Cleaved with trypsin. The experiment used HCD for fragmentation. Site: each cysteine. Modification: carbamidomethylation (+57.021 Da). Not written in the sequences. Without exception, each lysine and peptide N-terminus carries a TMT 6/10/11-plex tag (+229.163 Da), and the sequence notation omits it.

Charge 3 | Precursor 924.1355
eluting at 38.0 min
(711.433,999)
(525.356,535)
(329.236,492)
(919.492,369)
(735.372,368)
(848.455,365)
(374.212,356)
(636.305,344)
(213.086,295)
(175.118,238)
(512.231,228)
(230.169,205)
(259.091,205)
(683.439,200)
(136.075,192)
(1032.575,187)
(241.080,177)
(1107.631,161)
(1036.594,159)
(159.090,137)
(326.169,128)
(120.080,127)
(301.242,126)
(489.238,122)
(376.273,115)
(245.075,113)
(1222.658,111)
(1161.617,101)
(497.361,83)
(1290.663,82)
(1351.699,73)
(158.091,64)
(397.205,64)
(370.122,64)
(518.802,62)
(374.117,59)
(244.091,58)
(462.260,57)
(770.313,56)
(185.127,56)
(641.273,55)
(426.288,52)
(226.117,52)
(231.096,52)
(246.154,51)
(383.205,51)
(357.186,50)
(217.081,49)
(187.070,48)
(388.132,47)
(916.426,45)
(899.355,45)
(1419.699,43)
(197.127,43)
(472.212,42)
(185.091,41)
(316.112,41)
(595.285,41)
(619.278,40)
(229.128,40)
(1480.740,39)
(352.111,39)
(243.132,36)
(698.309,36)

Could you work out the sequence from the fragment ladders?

The neutral mass of the precursor (m/z 924.1355, 3+) is 2769.385 Da.

y ions in order from the C-terminus, measured from water plus a proton (19.018):
y1 175.118: +156.100 = R
y2 246.154: +71.036 = A
y3 374.212: +128.058 = Q
y4 489.238: +115.026 = D
y5 636.305: +147.067 = F
y6 735.372: +99.067 = V
y7 848.455: +113.083 = L/I
y8 919.492: +71.037 = A
y9 1032.575: +113.083 = L/I
y10 1161.617: +129.042 = E
y11 1290.663: +129.046 = E
y12 1419.699: +129.036 = E
Between the last y ion and the whole peptide (MH+): 1350.69 = residues left unassigned

b ladder, read from the N-terminal end, beginning with a proton (1.007):
b1 329.236: +328.229 = V with the terminal +229.16
b2 426.288: +97.052 = P
b3 525.356: +99.068 = V
b4 711.433: +186.077 = W
b(n) 1036.594: +325.161 = residues left unassigned
b(n) 1107.631: +71.037 = A
b(n) 1222.658: +115.027 = D
b(n) 1351.699: +129.041 = E
b(n) 1480.740: +129.041 = E

Result: VPVW<gap 325.161>ADEEEELALVFDQAR, incomplete where a mass is shown. Leu and Ile weigh the same, so both are written L.

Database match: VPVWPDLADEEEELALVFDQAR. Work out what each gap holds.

The gap of 325.161 is PDL, calculated 325.164.
Whole peptide: calculated 2769.406 Da, measured 2769.385.

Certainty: 99%
What each peak is: 711.433 is b4+, 525.356 is b3+, 329.236 is b1+, 919.492 is y8+, 735.372 is y6+, 848.455 is y7+, 374.212 is y3+, 636.305 is y5+, 213.086 is int(PD), 175.118 is y1+, 512.231 is int(PDLAD), 230.169 is whole tag, 259.091 is int(EE), 683.439 is a4+, 1032.575 is y9+, 241.080 is int(EE-H2O), 1107.631 is b8+, 1036.594 is b7+, 159.090 is W immonium, 326.169 is int(PDL), 120.080 is F immonium, 301.242 is a1+, 489.238 is y4+, 245.075 is int(DE), 1222.658 is b9+, 1161.617 is y10+, 497.361 is a3+, 1290.663 is y11+, 1351.699 is b10+, 158.091 is y1-NH3+, 397.205 is int(PDLA), 370.122 is int(EEE-H2O), 374.117 is int(DEE), 244.091 is int(DQ), 185.127 is int(LA), 641.273 is int(PDLADE), 426.288 is b2+, 231.096 is int(EE-CO), 246.154 is y2+, 383.205 is int(PVW), 357.186 is y3-NH3+, 217.081 is int(DE-CO), 187.070 is int(AD), 388.132 is int(EEE), 1419.699 is y12+, 197.127 is int(PV), 472.212 is y4-NH3+, 185.091 is int(PD-CO), 316.112 is int(ADE), 595.285 is int(PVWPD), 619.278 is y5-NH3+, 229.128 is y2-NH3+, 1480.740 is b11+, 243.132 is int(EL)